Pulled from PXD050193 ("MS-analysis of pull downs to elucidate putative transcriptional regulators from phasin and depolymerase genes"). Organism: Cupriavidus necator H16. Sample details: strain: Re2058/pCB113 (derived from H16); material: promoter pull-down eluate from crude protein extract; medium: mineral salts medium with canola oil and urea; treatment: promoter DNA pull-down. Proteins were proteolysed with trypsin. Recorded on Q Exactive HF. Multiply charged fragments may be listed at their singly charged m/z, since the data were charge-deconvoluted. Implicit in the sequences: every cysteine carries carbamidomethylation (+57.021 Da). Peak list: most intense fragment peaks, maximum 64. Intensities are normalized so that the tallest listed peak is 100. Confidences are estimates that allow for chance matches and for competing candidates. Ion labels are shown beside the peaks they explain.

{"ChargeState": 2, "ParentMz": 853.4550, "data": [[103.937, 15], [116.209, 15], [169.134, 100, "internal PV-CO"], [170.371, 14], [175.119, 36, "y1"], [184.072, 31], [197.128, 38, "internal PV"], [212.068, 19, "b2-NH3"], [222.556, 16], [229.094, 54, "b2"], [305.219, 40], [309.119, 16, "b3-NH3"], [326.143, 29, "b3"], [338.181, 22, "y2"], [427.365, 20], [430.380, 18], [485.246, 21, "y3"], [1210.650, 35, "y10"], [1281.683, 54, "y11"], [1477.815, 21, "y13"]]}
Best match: NNPVANTNLALVFYR (99%)
PTMs: none | Mass error: +0.4 ppm | Matched intensity: 72% | Protein match: Type IV pilus biogenesis protein PilF (pilF, Q0K960) | Position in protein: 177-191 | Organism: Cupriavidus necator